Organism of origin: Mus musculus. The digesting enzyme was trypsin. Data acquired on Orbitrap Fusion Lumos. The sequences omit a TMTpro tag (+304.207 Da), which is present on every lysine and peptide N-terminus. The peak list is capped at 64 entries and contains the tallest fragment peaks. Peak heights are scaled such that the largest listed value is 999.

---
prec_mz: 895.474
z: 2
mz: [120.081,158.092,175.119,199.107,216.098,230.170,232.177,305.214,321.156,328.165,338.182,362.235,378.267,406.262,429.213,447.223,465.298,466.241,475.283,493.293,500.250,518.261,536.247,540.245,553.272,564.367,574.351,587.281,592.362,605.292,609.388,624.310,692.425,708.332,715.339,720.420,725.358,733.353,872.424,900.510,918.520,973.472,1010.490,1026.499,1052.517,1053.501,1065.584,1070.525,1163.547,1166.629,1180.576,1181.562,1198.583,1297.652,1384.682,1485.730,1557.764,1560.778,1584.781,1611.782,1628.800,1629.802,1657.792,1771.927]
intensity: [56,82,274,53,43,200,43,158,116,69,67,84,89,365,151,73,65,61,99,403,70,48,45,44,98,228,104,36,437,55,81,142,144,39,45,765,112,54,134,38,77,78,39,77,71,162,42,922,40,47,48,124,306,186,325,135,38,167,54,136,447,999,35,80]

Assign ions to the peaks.
immonium F 120.08 | y1-NH3 158.09 | y1 175.12 | int PT 199.11 | int SQ 216.10 | tag ion 305.21 | y2-NH3 321.16 | y2 338.18 | a1 378.27 | b1 406.26 | int PTFT 447.22 | a2 465.30 | y3 466.24 | b2-H2O 475.28 | b2 493.29 | int PTFTA 518.26 | y4-NH3 536.25 | y4 553.27 | a3 564.37 | b3-H2O 574.35 | b3 592.36 | int PTFTAS 605.29 | y5 624.31 | a4 692.43 | y6-NH3 708.33 | b4 720.42 | y6 725.36 | y7 872.42 | b6-H2O 900.51 | b6 918.52 | y8 973.47 | y9-H2O 1052.52 | y9-NH3 1053.50 | b7 1065.58 | y9 1070.53 | b8 1166.63 | y10-H2O 1180.58 | y10-NH3 1181.56 | y10 1198.58 | y11 1297.65 | y12 1384.68

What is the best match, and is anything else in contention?
TSVQPTFTASQYR (prob. 0.99)

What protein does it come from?
E3 ubiquitin-protein ligase UBR4 (Ubr4, A2AN08), residues 3842 to 3854.

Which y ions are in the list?
y1, y2, y3, y4, y5, y6, y7, y8, y9, y10, y11 and y12.

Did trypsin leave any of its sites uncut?
Zero.